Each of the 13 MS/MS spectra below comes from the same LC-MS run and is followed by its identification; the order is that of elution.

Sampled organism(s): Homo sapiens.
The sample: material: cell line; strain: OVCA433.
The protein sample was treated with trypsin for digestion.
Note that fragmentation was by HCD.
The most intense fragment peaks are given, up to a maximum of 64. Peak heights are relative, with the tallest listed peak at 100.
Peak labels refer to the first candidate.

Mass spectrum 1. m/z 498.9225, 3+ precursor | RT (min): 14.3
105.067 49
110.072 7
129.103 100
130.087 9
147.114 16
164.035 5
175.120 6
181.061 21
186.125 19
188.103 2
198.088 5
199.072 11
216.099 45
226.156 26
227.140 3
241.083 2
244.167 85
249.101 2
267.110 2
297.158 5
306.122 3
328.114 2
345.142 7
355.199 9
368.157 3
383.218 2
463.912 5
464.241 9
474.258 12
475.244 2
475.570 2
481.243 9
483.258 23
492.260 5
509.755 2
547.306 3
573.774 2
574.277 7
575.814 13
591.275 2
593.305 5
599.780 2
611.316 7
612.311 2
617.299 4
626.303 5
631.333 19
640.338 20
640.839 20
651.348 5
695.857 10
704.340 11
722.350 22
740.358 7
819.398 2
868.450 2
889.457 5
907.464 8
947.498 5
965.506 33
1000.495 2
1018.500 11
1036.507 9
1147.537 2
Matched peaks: {"y1": 147.114, "y2": 244.167, "y4": 474.258, "y5": 611.316, "y6": 740.358, "y7": 868.450, "y8": 965.506, "y8^2": 483.258, "y9^2": 547.306, "y10^2": 575.814, "y11^2": 640.338, "b2": 216.099, "b3": 345.142, "b11^2": 626.303, "y1-18": 129.103, "y1-17": 130.087, "y2-18": 226.156, "y2-17": 227.140, "y3-18": 355.199, "y5-18": 593.305, "y5-18^2": 297.158, "y6-18": 722.350, "y8-18": 947.498, "y11-18^2": 631.333, "y12-17^2": 695.857, "b2-18": 198.088, "b2-17": 199.072, "b3-17": 328.114, "b11-18^2": 617.299, "a2": 188.103, "GK internal": 186.125, "EH-18 internal": 249.101, "EH internal": 267.110, "EHT internal": 368.157, "PKEH internal": 492.260, "H immonium": 110.072, "y11^2+i": 640.839}
Peptide: SQEGKPKEHTEPK
Estimated confidence: 0.90
PTMs: none
Molecular formula: C63H103N19O23
Order not shown by the fragments: S1-Q2, T10-E11

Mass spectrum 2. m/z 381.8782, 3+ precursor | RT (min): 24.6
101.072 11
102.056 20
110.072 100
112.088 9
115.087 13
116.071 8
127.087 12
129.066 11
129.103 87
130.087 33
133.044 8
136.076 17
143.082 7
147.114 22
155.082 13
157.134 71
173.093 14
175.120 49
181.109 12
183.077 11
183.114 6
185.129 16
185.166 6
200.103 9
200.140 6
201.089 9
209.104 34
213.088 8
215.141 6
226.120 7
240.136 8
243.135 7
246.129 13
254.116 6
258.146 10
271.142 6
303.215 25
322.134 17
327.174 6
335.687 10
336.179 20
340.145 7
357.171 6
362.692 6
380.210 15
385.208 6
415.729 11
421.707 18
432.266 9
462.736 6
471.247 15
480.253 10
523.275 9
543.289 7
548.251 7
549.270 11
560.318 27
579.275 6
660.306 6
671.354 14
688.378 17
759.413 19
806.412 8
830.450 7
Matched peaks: {"y1": 175.120, "y2": 303.215, "y4": 560.318, "y5": 688.378, "y6": 759.413, "y6^2": 380.210, "y7": 830.450, "y7^2": 415.729, "y8^2": 480.253, "b2": 185.129, "b4": 385.208, "y4-17": 543.289, "y5-17": 671.354, "y5-18^2": 335.687, "y5-17^2": 336.179, "y8-18^2": 471.247, "a2": 157.134, "AAQ internal": 271.142, "Q immonium": 101.072, "E immonium": 102.056, "R-17 immonium": 112.088}
Peptide: ALEAAQQEKR
Estimated confidence: 0.99
PTMs: none
Molecular formula: C47H82N16O17
Order not shown by the fragments: A1-L2, Q7-E8

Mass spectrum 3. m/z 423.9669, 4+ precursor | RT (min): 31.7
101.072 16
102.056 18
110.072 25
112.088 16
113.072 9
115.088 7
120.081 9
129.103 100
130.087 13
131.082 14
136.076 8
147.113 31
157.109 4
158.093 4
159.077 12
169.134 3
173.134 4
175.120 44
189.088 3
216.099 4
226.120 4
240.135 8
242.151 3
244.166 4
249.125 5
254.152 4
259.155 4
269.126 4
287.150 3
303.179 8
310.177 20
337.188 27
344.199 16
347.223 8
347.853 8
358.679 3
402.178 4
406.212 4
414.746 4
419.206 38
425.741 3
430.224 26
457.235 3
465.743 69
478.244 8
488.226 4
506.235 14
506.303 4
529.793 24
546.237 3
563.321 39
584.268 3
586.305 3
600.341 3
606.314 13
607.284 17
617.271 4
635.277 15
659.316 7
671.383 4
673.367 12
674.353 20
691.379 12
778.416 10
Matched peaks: {"y1": 175.120, "y2": 303.179, "y5^2": 344.199, "y7^2": 430.224, "y7^3": 287.150, "y8^2": 465.743, "y9^2": 529.793, "b3": 419.206, "b4": 506.235, "b5": 635.277, "y1-18": 157.109, "y1-17": 158.093, "y8-17^2": 457.235, "b3-17": 402.178, "b4-18": 488.226, "b5-18": 617.271, "a4": 478.244, "a5": 607.284, "Q immonium": 101.072, "E immonium": 102.056, "R-17 immonium": 112.088, "F immonium": 120.081}
Peptide: RFDSEKAGDREVQR
Estimated confidence: 0.99
PTMs: none
Molecular formula: C69H113N25O25
Order not shown by the fragments: R1-D3, G8-D9, R10-V12

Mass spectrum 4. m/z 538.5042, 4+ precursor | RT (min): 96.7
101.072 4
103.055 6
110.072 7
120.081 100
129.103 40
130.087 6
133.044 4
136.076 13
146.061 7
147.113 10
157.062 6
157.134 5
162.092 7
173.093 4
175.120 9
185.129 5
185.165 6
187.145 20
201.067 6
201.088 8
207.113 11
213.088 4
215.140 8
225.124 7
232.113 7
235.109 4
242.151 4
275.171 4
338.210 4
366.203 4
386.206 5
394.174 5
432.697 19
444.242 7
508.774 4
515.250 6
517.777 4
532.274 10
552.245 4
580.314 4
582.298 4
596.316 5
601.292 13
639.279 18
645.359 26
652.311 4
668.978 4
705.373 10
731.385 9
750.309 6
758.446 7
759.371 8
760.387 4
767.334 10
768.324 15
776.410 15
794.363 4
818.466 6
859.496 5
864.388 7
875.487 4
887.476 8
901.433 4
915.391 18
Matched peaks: {"y1": 147.113, "y3": 394.174, "y5": 552.245, "y6": 639.279, "y7": 768.324, "y8": 915.391, "y15^2": 901.433, "y15^3": 601.292, "b2": 235.109, "y1-18": 129.103, "y1-17": 130.087, "y7-18": 750.309, "a2": 207.113, "PERVN internal": 596.316, "F immonium": 120.081, "C(cam) immonium": 133.044, "Y immonium": 136.076}
Peptide: FSDPERVNYKFESGTC(cam)SK
Estimated confidence: 0.90
PTMs: carbamidomethylation on C16
Molecular formula: C93H139N25O32S
Order not shown by the fragments: F1-S2, P4-K10, G14-T15, C16-S17

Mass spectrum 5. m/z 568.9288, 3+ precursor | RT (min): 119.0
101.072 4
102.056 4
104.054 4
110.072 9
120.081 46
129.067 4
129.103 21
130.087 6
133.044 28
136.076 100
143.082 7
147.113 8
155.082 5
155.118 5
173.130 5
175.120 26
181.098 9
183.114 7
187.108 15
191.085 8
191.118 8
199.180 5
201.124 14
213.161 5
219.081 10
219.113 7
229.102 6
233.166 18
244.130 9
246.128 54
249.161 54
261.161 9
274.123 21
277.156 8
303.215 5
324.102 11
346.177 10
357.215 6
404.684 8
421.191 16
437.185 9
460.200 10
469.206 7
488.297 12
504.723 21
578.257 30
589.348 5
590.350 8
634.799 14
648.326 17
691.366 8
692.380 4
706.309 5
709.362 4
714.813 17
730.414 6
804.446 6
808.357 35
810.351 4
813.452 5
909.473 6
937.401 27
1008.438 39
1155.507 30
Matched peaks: {"y1": 175.120, "y2": 303.215, "y4": 488.297, "y5": 648.326, "y6": 808.357, "y6^2": 404.684, "y7": 937.401, "y7^2": 469.206, "y8": 1008.438, "y8^2": 504.723, "y9": 1155.507, "y9^2": 578.257, "y10^2": 634.799, "y11^2": 714.813, "b2": 277.156, "b3": 437.185, "y7-18^2": 460.200, "a2": 249.161, "FA-28 internal": 191.118, "FA internal": 219.113, "LF-28 internal": 233.166, "C(cam)L-28 internal": 246.128, "LF internal": 261.161, "C(cam)L internal": 274.123, "YC(cam) internal": 324.102, "C(cam)LF internal": 421.191, "Q immonium": 101.072, "E immonium": 102.056, "F immonium": 120.081, "C(cam) immonium": 133.044, "Y immonium": 136.076}
Peptide: LYC(cam)LFAEC(cam)C(cam)GQKR
Estimated confidence: 0.99
PTMs: carbamidomethylation on C3, carbamidomethylation on C8 and carbamidomethylation on C9
Molecular formula: C72H113N21O21S3
Order not shown by the fragments: L1-Y2, G10-Q11

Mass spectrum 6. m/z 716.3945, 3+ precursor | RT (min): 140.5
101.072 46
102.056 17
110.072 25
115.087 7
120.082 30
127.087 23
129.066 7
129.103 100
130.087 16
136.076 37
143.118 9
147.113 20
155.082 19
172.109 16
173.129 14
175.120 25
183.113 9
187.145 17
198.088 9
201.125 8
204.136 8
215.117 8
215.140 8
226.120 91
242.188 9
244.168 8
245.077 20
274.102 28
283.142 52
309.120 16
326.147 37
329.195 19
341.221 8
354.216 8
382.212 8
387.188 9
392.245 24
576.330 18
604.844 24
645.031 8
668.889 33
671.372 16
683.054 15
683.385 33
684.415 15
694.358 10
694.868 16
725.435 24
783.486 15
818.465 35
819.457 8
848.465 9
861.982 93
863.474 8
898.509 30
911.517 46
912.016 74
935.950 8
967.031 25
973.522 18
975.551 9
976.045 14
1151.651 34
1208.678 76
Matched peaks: {"y1": 175.120, "y3": 329.195, "y6": 684.415, "y7": 783.486, "y7^2": 392.245, "y8": 898.509, "y11": 1151.651, "y11^2": 576.330, "y12": 1208.678, "y12^2": 604.844, "y13^2": 668.889, "y14^2": 725.435, "y16^2": 818.465, "y17^2": 861.982, "y18^2": 911.517, "y19^2": 975.551, "y20^3": 683.054, "b2": 198.088, "b3": 326.147, "y19-17^2": 967.031, "b3-17": 309.120, "SGE internal": 274.102, "SGEL internal": 387.188, "Q immonium": 101.072, "E immonium": 102.056, "y20^3+i": 683.385, "y18^2+i": 912.016, "y19^2+i": 976.045}
Peptide: (carb)-GPQVSGELKGPGVDVNLKGPR
Estimated confidence: 0.99
PTMs: carbamylation on the N-terminus
Molecular formula: C92H155N29O30
Order not shown by the fragments: G6-E7, P11-V13, N16-K18, G19-P20

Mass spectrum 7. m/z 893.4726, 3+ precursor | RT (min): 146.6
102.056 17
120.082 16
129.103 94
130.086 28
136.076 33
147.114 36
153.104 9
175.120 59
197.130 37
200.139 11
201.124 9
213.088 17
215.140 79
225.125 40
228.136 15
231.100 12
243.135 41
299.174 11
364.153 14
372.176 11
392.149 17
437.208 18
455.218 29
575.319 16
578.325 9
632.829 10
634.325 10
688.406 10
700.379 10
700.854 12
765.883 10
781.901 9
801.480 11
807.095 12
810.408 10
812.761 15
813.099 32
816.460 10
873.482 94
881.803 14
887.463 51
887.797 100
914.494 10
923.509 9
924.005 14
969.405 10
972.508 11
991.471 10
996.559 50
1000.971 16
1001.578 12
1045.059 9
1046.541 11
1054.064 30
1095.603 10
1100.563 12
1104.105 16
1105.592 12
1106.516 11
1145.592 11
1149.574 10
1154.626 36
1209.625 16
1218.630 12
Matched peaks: {"y1": 147.114, "y5": 575.319, "y6": 688.406, "y7": 816.460, "y8": 873.482, "y9": 1001.578, "y17^2": 996.559, "y18^2": 1054.064, "y21^2": 1218.630, "y21^3": 812.761, "b2": 243.135, "b3": 372.176, "y1-18": 129.103, "y1-17": 130.086, "y16-17^2": 914.494, "y18-18^2": 1045.059, "y20-17^2": 1145.592, "y21-18^2": 1209.625, "b2-18": 225.125, "b4-18": 455.218, "b19-18^2": 1100.563, "a1": 102.056, "a2": 215.140, "precursor-18^3": 887.463, "precursor-17^3": 887.797, "IN-28 internal": 200.139, "TV internal": 201.124, "ET-18 internal": 213.088, "IN internal": 228.136, "ET internal": 231.100, "GQI internal": 299.174, "F immonium": 120.082, "y21^3+i": 813.099}
Peptide: ELETVDFKDKLEETKGQINNSIK
Estimated confidence: 0.90
PTMs: none
Molecular formula: C116H192N30O42
Order not shown by the fragments: E1-L2, T4-V5, F7-T14, N19-I22

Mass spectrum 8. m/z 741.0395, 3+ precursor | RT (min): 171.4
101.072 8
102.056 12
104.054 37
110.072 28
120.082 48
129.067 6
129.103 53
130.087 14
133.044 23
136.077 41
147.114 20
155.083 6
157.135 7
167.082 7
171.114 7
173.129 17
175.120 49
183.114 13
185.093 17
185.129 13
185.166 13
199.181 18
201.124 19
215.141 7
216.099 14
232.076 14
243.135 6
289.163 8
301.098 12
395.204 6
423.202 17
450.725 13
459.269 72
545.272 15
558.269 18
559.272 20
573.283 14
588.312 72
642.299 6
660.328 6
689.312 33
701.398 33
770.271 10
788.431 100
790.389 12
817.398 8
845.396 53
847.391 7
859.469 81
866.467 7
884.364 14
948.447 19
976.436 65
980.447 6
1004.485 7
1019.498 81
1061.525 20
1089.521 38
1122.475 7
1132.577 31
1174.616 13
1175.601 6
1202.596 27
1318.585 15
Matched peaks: {"y1": 175.120, "y2": 289.163, "y4": 459.269, "y5": 588.312, "y6": 701.398, "y7": 788.431, "y8": 859.469, "y9": 1019.498, "y10": 1132.577, "b5": 573.283, "b8": 845.396, "b8^2": 423.202, "b9": 976.436, "b10": 1089.521, "b11": 1202.596, "b15^2": 817.398, "b6-18": 642.299, "a9": 948.447, "a10": 1061.525, "a11": 1174.616, "GI internal": 171.114, "SI-28 internal": 173.129, "SI-18 internal": 183.114, "SI internal": 201.124, "IE-28 internal": 215.141, "SQ internal": 216.099, "C(cam)A internal": 232.076, "IE internal": 243.135, "Q immonium": 101.072, "E immonium": 102.056, "M immonium": 104.054, "C(cam) immonium": 133.044}
Peptide: MRGVESQGMLLC(cam)ASIEGINR
Estimated confidence: 0.99
PTMs: carbamidomethylation on C12
Molecular formula: C90H157N29O30S3
Order not shown by the fragments: M1-E5, S6-G8, G17-I18

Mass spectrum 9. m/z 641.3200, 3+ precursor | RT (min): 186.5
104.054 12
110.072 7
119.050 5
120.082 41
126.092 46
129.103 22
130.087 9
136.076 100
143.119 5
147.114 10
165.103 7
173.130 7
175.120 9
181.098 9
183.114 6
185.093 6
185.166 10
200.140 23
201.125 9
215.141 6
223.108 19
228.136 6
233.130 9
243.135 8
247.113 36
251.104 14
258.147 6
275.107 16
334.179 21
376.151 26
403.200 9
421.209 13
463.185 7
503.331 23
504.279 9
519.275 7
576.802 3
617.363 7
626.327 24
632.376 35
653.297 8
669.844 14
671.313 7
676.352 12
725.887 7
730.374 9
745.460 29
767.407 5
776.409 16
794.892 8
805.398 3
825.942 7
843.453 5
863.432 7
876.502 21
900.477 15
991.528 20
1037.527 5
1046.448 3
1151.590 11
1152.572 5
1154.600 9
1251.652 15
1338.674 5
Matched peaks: {"y1": 147.114, "y4": 503.331, "y5": 632.376, "y6": 745.460, "y7": 876.502, "y8": 991.528, "y9": 1154.600, "y10": 1251.652, "y10^2": 626.327, "y11": 1338.674, "y11^2": 669.844, "y13^2": 794.892, "b2": 334.179, "b3": 421.209, "b5": 671.313, "b8": 1046.448, "y1-18": 129.103, "y1-17": 130.087, "y3-17^2": 200.140, "b3-18": 403.200, "b5-18": 653.297, "SI-28 internal": 173.130, "SI-18 internal": 183.114, "SP internal": 185.093, "SI internal": 201.125, "LE-28 internal": 215.141, "SY-28 internal": 223.108, "LE internal": 243.135, "SY internal": 251.104, "PYD internal": 376.151, "SPYD internal": 463.185, "M immonium": 104.054, "Y immonium": 136.076}
Peptide: (ac)-YKSYSPYDMLESIRK
Estimated confidence: 0.99
PTMs: acetylation on the N-terminus
Molecular formula: C87H132N20O27S
Order not shown by the fragments: Y1-K2, S12-R14

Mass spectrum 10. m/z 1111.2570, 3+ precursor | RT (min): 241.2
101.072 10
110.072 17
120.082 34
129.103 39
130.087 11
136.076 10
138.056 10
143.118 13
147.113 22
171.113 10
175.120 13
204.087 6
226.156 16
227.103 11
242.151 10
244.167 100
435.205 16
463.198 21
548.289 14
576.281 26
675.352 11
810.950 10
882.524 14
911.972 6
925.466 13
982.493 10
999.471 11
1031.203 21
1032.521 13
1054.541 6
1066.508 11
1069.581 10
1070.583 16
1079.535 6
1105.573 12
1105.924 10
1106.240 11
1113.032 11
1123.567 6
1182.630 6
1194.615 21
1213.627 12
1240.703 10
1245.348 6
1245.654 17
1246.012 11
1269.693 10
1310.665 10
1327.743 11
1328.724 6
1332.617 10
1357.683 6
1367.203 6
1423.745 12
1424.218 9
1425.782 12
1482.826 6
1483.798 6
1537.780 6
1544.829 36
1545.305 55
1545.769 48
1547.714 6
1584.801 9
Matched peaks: {"y1": 147.113, "y2": 244.167, "y9": 1069.581, "y11": 1269.693, "y13": 1425.782, "y14": 1482.826, "y28^2": 1545.769, "b2": 171.113, "b3": 242.151, "b12": 1194.615, "b13": 1357.683, "b15": 1584.801, "b17^2": 925.466, "b19^2": 982.493, "y1-18": 129.103, "y1-17": 130.087, "y2-18": 226.156, "y26-18^2": 1423.745, "y26-17^2": 1424.218, "b22-17^2": 1123.567, "a2": 143.118, "precursor-17^3": 1105.573, "Q immonium": 101.072, "H immonium": 110.072, "Y immonium": 136.076}
Peptide: GLAPEVADRIGDYVQQHGGVSLVEQLLQDPK
Estimated confidence: 0.90
PTMs: none
Molecular formula: C146H235N41O48
Order not shown by the fragments: G1-L2, P4-D12, V14-Q15, Q16-H17, S21-L22, V23-D29

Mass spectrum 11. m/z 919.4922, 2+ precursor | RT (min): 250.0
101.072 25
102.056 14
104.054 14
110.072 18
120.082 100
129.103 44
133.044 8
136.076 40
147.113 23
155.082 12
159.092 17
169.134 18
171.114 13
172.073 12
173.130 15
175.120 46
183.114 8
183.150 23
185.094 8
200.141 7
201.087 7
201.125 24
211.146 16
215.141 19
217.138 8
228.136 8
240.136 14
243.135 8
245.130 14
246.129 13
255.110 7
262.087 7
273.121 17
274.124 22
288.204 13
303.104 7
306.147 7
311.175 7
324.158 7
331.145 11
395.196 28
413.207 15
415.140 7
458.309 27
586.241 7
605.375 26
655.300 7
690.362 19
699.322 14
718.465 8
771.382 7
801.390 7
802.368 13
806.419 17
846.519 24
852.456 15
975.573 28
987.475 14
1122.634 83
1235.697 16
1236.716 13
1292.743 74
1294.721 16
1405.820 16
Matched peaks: {"y1": 175.120, "y2": 288.204, "y4": 458.309, "y5": 605.375, "y6": 718.465, "y7": 846.519, "y8": 975.573, "y9": 1122.634, "y11": 1292.743, "y12": 1405.820, "b2": 172.073, "b3": 273.121, "b3-18": 255.110, "b4-18": 415.140, "b7-17": 699.322, "LG internal": 171.114, "C(cam)L-28 internal": 246.129, "TC(cam) internal": 262.087, "C(cam)L internal": 274.124, "C(cam)LG internal": 331.145, "Q immonium": 101.072, "E immonium": 102.056, "F immonium": 120.082, "C(cam) immonium": 133.044}
Peptide: GNTC(cam)LGIFEQIFGLIR
Estimated confidence: 0.99
PTMs: carbamidomethylation on C4
Molecular formula: C83H132N22O23S
Order not shown by the fragments: G1-N2, G6-I7, G13-L14

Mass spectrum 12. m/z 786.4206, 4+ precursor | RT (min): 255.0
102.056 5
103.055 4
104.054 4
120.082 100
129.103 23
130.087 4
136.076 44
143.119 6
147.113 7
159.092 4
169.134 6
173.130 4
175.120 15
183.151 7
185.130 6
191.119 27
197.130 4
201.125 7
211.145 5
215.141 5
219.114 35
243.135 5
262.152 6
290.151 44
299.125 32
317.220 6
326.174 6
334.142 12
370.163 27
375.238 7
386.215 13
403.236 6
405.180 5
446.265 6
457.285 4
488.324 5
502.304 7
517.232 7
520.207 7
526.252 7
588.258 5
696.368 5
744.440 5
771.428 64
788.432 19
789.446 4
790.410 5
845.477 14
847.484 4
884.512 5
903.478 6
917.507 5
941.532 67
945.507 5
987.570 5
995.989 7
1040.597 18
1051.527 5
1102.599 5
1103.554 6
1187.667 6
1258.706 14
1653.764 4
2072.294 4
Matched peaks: {"y1": 147.113, "y3": 317.220, "y4": 446.265, "y7": 771.428, "y7^2": 386.215, "y8": 884.512, "y9": 941.532, "y10": 1040.597, "y11": 1187.667, "y12": 1258.706, "b2": 219.114, "b3": 290.151, "b4": 403.236, "b5": 502.304, "b8": 788.432, "y1-18": 129.103, "y1-17": 130.087, "a2": 191.119, "a4": 375.238, "PV-28 internal": 169.134, "SI-28 internal": 173.130, "LP-28 internal": 183.151, "AL internal": 185.130, "PV internal": 197.130, "SI internal": 201.125, "LP internal": 211.145, "PVE internal": 326.174, "DFA internal": 334.142, "DFAA internal": 405.180, "PVEEA internal": 526.252, "E immonium": 102.056, "F immonium": 120.082, "Y immonium": 136.076}
Peptide: AFALVSQAYTSIIADDFAAFVGLPVEEAVK
Estimated confidence: 0.90
PTMs: none
Molecular formula: C147H224N32O44
Order not shown by the fragments: A1-F2, S6-A8, Y9-A18, P24-E26, A28-V29

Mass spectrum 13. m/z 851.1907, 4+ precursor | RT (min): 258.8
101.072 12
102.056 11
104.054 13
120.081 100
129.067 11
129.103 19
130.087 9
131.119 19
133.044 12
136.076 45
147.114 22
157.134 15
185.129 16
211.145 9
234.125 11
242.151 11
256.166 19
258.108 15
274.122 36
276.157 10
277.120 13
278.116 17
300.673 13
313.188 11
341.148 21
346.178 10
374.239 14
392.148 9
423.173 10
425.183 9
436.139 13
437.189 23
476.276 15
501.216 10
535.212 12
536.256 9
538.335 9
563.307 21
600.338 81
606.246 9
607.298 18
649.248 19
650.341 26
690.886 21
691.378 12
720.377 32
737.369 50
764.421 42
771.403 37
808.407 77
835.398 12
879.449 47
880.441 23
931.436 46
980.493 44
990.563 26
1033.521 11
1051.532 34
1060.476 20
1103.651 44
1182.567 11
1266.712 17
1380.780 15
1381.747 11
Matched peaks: {"y1": 147.114, "y3": 374.239, "y5": 600.338, "y5^2": 300.673, "y7": 771.403, "y8": 931.436, "y9": 1060.476, "b3": 256.166, "b9": 990.563, "b10": 1103.651, "b11": 1266.712, "b12^2": 690.886, "b13^2": 764.421, "y1-18": 129.103, "y1-17": 130.087, "AIQ internal": 313.188, "NPE internal": 341.148, "YNF internal": 425.183, "Q immonium": 101.072, "E immonium": 102.056, "F immonium": 120.081, "C(cam) immonium": 133.044, "Y immonium": 136.076}
Peptide: AALLELLHELYNFLAIQAGNFEC(cam)GNPENLK
Estimated confidence: 0.90
PTMs: carbamidomethylation on C23
Molecular formula: C154H237N39O46S
Order not shown by the fragments: A1-L3, L4-E9, L14-F21, G24-N25, P26-E27, N28-L29